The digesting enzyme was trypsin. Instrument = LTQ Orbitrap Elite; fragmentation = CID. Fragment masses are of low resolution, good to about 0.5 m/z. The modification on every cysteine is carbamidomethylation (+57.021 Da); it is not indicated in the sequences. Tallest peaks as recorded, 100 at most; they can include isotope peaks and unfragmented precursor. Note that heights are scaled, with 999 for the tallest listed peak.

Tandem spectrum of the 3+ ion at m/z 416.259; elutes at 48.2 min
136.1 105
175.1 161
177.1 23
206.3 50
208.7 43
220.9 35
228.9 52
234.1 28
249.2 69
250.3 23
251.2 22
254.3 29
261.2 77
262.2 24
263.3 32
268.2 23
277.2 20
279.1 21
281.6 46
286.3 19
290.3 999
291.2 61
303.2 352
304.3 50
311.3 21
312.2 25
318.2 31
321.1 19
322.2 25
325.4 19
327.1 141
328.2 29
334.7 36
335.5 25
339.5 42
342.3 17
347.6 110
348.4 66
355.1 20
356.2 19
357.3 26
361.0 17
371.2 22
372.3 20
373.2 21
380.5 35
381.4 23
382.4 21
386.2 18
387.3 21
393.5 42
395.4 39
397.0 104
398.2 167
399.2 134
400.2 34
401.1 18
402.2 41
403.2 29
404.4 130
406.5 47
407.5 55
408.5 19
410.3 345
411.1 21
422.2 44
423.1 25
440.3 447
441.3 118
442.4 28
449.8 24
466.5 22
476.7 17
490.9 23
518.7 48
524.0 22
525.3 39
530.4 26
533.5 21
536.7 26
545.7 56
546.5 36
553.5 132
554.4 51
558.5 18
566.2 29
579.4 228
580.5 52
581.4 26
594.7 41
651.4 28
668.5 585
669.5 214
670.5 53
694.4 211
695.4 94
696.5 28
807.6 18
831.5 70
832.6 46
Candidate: RK[Acetyl]LLDYLKR
Chance of being right: 95%
Mods: acetylation on K2
Molecular formula: C57H99N17O14
Calculated monoisotopic mass: 1245.7557 Da
Bonds covered: 6 of 8
Annotated peaks: 136.1 -> imm Y; 175.1 -> y1; 290.3 -> y4^2+; 303.2 -> y2; 347.6 -> y5^2+; 398.2 -> y3-18; 404.4 -> y6^2+; 410.3 -> prec-18^3+; 440.3 -> b3; 441.3 -> b3 13C; 553.5 -> b4; 554.4 -> b4 13C; 579.4 -> y4; 580.5 -> y4 13C; 668.5 -> b5; 669.5 -> b5 13C; 694.4 -> y5; 695.4 -> y5 13C; 807.6 -> y6; 831.5 -> b6; 832.6 -> b6 13C